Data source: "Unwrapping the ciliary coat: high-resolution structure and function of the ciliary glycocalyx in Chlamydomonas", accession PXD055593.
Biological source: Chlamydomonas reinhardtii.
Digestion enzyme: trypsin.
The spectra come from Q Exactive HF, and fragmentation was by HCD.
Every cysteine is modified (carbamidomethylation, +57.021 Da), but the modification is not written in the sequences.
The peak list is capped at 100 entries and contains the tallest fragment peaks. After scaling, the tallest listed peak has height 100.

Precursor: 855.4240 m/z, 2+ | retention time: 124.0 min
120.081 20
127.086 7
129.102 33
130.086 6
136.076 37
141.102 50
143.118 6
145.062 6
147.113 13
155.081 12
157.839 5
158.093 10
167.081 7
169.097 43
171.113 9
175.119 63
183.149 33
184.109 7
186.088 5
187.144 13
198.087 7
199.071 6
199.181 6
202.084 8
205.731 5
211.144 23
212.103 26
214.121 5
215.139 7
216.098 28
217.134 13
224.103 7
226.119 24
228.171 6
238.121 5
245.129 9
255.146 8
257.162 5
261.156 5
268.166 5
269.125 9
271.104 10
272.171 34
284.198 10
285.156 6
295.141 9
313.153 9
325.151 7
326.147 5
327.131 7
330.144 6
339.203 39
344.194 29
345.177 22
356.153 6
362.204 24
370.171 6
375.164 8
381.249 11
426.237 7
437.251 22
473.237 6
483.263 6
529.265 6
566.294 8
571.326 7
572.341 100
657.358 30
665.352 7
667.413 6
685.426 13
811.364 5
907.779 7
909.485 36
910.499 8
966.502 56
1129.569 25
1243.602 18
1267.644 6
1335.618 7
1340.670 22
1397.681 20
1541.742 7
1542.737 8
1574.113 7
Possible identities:
1) PAGSGPNYGPFVEYVR (very high, 99%)
Molecular formula: C79H112N20O23
Monoisotopic mass: 1708.8209 Da
Bonds covered: 11 of 15
Protein: Uncharacterized protein (CHLRE_02g077850v5, A0A2K3E0A7)
Location: 746-761
Residues the ladder does not order: P1-A2, P10-V12, Y14-V15
Identified fragments: [(175.119, "y_1"), (437.251, "y_3"), (566.294, "y_4"), (909.485, "y_7"), (966.502, "y_8"), (1129.569, "y_9"), (1243.602, "y_10"), (1340.670, "y_11"), (1397.681, "y_12"), (1541.742, "y_14"), (169.097, "b_2"), (226.119, "b_3"), (313.153, "b_4"), (370.171, "b_5"), (158.093, "y_1-NH3"), (257.162, "y_2-NH3"), (295.141, "b_4-H2O"), (141.102, "a_2"), (285.156, "a_4"), (198.087, "internal-AGS-H2O"), (202.084, "internal-GSG"), (216.098, "internal-AGS"), (269.125, "internal-GPN"), (344.194, "internal-PFV"), (375.164, "internal-PNY"), (473.237, "internal-PFVE"), (120.081, "imm(F)"), (136.076, "imm(Y)"), (1542.737, "y_14 13C")]